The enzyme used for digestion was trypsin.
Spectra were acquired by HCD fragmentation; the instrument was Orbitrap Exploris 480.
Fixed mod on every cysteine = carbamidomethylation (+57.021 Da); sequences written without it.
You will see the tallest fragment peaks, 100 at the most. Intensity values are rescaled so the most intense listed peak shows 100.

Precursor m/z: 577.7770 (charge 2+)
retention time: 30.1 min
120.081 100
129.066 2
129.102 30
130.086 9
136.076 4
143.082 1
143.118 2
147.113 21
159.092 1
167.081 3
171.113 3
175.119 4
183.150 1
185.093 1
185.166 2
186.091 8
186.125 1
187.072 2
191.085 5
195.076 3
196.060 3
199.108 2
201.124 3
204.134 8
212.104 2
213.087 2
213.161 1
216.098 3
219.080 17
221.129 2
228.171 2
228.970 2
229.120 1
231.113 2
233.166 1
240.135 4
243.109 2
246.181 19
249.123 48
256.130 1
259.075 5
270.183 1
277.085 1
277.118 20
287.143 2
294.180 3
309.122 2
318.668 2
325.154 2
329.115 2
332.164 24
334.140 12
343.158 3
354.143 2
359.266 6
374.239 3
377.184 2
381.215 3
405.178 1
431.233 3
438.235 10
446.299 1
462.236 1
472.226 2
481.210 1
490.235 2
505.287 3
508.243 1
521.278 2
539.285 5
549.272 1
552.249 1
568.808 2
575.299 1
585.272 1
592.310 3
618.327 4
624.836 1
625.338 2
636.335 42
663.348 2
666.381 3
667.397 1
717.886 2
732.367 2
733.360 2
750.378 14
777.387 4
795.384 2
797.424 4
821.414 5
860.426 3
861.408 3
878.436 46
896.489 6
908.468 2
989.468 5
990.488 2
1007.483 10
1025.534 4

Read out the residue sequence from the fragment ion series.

The neutral mass of the precursor (m/z 577.7770, 2+) is 1153.539 Da.

Beginning at water plus a proton (19.018), read the y ions from the C-terminus:
y1 147.113: +128.095 = K
y2 294.180: +147.067 = F
y3 381.215: +87.035 = S
y4 438.235: +57.020 = G
y5 539.285: +101.050 = T
y6 636.335: +97.050 = P
y7 750.378: +114.043 = N
y8 821.414: +71.036 = A
y9 878.436: +57.022 = G
y10 1007.483: +129.047 = E
Final y -> MH+: 147.06 = F

Take a proton (1.007) as the start and read the b series from the N-terminus:
b2 277.118: +276.111 = possibly E + F
b3 334.140: +57.022 = G
b4 405.178: +71.038 = A

The matched peptide is FEGANPTGSFK, calculated mass 1153.540 Da.

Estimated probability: 0.99
Identified fragments:
120.08	immonium F
129.07	internal GA
129.10	y1-H2O
130.09	y1-NH3
147.11	y1
171.11	internal PT-CO
187.07	internal EG
199.11	internal PT
212.10	internal NP
243.11	internal GAN
249.12	a2
256.13	internal PTG
277.12	b2
294.18	y2
318.67	y6 2+
334.14	b3
343.16	internal PTGS
377.18	a4
381.22	y3
405.18	b4
438.24	y4
539.29	y5
618.33	y6-H2O
636.34	y6
732.37	y7-H2O
750.38	y7
821.41	y8
860.43	y9-H2O
861.41	y9-NH3
878.44	y9
989.47	y10-H2O
1007.48	y10